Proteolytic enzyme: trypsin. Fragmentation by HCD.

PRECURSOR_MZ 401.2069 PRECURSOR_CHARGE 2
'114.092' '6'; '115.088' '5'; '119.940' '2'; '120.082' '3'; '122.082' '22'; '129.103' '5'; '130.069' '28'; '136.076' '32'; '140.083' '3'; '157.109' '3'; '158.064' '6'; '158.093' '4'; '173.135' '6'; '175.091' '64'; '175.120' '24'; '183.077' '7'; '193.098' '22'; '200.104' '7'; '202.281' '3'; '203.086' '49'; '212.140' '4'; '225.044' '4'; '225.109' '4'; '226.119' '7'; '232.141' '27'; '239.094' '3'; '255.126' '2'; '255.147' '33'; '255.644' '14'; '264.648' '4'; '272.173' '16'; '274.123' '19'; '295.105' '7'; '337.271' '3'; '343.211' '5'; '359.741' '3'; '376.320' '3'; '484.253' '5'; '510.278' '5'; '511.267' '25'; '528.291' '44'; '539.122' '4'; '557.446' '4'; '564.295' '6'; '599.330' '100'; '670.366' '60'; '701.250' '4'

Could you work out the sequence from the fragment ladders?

The precursor at m/z 401.2069 with charge 2+ has a neutral mass of 800.399 Da.

Beginning at water plus a proton (19.018), read the y ions from the C-terminus:
y1 175.120: +156.102 = R
y2 272.173: +97.053 = P
y3 343.211: +71.038 = A
y5 528.291: +185.080 = a gap (could be A + N, or G + Q, in either order)
y6 599.330: +71.039 = A
y7 670.366: +71.036 = A
Gap from the last y ion to MH+: 131.04 = M

Stepping through the b ions from the N-terminus, beginning from a proton (1.007):
b2 203.086: +202.079 = a gap (could be A + M, or D + S, or T + T, in either order)
b3 274.123: +71.037 = A

From these steps alone: MAA[gap 185.080]APR.

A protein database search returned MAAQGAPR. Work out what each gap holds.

185.080 = QG (calculated 185.080)
The whole peptide comes to 800.396 Da, against 800.399 measured.

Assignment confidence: 0.99
Peak assignments: 175.120 [y1], 272.173 [y2], 343.211 [y3], 528.291 [y5], 264.648 [y5++], 599.330 [y6], 670.366 [y7], 203.086 [b2], 274.123 [b3], 157.109 [y1-H2O], 158.093 [y1-NH3], 255.147 [y2-NH3], 511.267 [y5-NH3], 175.091 [a2], 200.104 [int. AQ], 226.119 [int. GAP]